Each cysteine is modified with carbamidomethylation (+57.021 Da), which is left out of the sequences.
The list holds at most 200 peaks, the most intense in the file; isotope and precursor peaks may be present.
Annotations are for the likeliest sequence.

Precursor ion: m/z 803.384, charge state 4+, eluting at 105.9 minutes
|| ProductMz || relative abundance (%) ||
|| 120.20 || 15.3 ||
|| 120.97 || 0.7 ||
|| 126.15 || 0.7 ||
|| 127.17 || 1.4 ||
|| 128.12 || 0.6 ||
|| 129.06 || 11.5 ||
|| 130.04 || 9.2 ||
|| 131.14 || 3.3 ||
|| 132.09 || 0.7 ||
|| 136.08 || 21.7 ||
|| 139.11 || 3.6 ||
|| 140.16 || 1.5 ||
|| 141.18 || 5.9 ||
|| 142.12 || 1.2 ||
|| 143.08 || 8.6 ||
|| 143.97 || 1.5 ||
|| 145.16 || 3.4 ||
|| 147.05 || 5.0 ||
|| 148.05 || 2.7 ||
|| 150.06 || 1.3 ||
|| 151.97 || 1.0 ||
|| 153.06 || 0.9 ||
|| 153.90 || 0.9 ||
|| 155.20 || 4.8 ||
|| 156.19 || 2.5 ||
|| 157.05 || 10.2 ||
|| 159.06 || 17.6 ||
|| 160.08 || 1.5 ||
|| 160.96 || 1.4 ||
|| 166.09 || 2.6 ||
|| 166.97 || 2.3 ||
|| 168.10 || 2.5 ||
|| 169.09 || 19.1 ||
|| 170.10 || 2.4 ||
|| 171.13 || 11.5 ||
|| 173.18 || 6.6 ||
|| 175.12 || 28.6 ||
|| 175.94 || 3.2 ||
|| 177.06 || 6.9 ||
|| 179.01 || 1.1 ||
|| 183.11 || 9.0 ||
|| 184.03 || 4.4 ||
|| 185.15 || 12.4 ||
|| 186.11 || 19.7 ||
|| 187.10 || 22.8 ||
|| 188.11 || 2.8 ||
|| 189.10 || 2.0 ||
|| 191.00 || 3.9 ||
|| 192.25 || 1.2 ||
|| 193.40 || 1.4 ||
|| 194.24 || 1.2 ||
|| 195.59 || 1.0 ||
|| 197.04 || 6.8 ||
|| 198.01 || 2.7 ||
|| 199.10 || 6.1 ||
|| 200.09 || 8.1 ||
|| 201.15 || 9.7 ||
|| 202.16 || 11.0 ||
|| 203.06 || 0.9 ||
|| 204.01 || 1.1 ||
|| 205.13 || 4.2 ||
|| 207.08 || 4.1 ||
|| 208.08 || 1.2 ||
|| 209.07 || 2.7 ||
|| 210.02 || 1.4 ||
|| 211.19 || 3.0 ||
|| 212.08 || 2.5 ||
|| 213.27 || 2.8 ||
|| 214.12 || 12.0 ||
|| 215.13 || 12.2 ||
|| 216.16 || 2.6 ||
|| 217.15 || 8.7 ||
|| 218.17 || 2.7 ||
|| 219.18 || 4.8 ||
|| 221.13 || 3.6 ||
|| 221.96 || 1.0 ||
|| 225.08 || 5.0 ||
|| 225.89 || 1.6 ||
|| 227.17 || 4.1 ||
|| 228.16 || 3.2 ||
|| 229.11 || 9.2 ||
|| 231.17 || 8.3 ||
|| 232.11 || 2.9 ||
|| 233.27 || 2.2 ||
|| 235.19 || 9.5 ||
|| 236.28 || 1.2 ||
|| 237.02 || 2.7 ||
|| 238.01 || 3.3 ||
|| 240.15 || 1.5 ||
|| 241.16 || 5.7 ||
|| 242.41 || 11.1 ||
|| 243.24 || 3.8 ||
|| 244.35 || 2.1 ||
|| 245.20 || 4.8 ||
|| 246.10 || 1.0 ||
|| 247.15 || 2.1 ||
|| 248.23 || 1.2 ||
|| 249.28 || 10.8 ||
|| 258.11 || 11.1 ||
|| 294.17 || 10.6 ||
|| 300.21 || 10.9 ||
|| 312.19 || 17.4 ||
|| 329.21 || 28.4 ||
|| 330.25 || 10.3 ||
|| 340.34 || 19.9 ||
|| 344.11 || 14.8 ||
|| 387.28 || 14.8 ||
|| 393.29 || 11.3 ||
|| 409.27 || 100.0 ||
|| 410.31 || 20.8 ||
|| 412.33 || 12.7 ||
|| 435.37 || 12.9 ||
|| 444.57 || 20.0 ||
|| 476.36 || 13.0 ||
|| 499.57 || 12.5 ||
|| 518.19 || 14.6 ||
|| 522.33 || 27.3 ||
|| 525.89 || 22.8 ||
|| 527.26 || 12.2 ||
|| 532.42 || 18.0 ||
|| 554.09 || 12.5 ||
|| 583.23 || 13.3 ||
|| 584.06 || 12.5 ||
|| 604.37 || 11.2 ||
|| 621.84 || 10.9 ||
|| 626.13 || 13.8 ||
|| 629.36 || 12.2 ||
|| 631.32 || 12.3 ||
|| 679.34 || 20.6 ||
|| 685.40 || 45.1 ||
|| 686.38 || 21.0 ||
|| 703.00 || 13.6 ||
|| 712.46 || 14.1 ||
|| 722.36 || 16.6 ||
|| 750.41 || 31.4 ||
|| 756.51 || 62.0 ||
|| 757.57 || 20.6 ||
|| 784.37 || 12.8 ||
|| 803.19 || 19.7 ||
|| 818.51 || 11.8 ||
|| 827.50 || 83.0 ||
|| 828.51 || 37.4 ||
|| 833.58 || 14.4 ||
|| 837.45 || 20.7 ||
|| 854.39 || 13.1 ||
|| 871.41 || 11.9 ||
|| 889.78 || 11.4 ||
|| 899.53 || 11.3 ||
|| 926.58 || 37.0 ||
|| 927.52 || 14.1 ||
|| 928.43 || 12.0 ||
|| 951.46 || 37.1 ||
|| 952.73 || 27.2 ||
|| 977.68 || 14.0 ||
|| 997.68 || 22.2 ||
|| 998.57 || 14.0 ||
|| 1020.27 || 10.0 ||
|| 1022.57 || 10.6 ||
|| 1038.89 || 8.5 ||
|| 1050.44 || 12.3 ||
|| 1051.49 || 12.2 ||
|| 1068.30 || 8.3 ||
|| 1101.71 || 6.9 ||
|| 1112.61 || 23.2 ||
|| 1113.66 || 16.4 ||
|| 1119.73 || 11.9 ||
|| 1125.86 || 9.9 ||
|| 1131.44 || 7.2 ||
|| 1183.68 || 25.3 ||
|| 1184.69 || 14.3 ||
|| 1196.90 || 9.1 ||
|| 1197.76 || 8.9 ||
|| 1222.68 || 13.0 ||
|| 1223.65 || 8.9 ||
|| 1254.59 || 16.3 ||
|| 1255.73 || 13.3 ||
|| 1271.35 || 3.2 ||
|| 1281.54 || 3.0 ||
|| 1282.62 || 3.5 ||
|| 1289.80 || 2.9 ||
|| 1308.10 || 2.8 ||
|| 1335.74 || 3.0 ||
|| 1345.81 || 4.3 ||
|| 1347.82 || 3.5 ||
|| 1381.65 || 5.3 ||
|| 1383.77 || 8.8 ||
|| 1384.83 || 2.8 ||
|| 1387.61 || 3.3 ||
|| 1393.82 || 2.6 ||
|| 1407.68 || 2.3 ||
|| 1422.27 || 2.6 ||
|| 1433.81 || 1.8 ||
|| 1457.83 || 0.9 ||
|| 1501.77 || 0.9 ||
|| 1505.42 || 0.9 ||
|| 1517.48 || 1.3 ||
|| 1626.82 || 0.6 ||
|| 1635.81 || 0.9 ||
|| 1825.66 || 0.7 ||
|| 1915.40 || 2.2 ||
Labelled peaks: y(1) +R = 175.12, y(2) +H = 312.19, y(3) +P = 409.27, y(3)²⁺ = 205.13, y(4) +L = 522.33, y(5) +Y = 685.40, y(6) +A = 756.51, y(7) +A = 827.50, y(8) +V = 926.58, y(9) +A = 997.68, y(10) +D = 1112.61, y(11) +A = 1183.68, y(13) +EA = 1383.77, b(4) = 532.42, b(5) +M[Oxidation] = 679.34, b(5)²⁺ = 340.34, b(6) +A = 750.41, b(7) +S = 837.45, b(8) +N = 951.46, b(8)²⁺ = 476.36, b(9)²⁺ +V = 525.89, b(11) +DG = 1222.68, y(2)-H2O = 294.17, b(14)-H2O²⁺ = 784.37, a(6) = 722.36, a(9) = 1022.57, b(9) or b(19)²⁺ = 1050.44, y(12) or b(24)-H2O²⁺ = 1254.59, immonium F = 120.20, immonium Y = 136.08, y(3) iso1 = 410.31, y(5) iso1 = 686.38, y(6) iso1 = 757.57, y(7) iso1 = 828.51, y(8) iso1 = 927.52, y(9) iso1 = 998.57, y(10) iso1 = 1113.66, y(11) iso1 = 1184.69, b(11) iso1 = 1223.65, y(13) iso1 = 1384.83
Possible identities:
1. IRDFM[Oxidation]ASNVDGFDTLEEAADAVAAYLPHR: 99%
Mods: oxidation on M5; Calculated mass: 3209.5088 Da; Protein: Hydrolase, alpha/beta fold family protein (MSMEG_5209, A0R2R7); Position in protein: 149-177; Protein's organism: Mycolicibacterium smegmatis; Residues the ladder does not order: I1-F4, D10-G11, F12-E16, E17-A18

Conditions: In terms of species, the sample is from Mycolicibacterium smegmatis. Conditions of this sample: material: whole cells; medium: Middlebrook 7H9; time: mid-exponential phase (OD600 0.8); genotype: wild type. Protein cleavage by trypsin. Instrument | Orbitrap Fusion. The fragment scans are low resolution (about ±0.5 m/z).